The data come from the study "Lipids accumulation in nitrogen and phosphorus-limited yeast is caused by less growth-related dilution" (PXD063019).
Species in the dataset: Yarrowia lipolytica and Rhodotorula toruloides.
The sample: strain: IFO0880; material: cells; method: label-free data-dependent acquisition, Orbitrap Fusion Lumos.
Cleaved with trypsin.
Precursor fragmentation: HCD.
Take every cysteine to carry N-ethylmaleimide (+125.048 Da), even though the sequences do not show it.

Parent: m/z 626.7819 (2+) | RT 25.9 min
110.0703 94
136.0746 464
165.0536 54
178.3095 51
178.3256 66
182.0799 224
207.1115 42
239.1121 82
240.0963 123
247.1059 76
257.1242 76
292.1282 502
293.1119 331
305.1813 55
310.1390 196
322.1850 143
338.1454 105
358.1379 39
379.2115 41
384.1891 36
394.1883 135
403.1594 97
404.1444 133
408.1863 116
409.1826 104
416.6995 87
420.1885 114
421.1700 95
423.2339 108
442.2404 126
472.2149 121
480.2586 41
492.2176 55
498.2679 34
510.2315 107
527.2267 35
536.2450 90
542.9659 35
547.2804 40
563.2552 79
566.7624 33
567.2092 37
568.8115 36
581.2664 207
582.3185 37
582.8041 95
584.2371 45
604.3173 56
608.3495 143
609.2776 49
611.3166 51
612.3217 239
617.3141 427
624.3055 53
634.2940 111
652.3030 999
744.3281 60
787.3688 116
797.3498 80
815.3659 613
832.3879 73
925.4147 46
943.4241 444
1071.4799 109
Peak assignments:
182.0799  y1
310.1390  y2
338.1454  b3
409.1826  b4
510.2315  b5
581.2664  b6
652.3030  b7
815.3659  b8
408.1863  b8²⁺
943.4241  b9
472.2149  b9²⁺
1071.4799  b10
536.2450  b10²⁺
292.1282  y2-H2O
293.1119  y2-NH3
420.1885  y3-H2O
421.1700  y3-NH3
584.2371  y4-NH3
492.2176  b5-H2O
563.2552  b6-H2O
634.2940  b7-H2O
797.3498  b8-H2O
925.4147  b9-H2O
624.3055  a7
787.3688  a8
257.1242  internal QQ
110.0703  imm H
136.0746  imm Y
Likeliest peptide: AEHATAAYQQY
Estimated confidence: confident
Modifications: none | Chemical formula: C55H77N15O19 | Matched intensity: 65% | Cleavages seen: 8 of 10 | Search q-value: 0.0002 | Specificity: one end was not made by the enzyme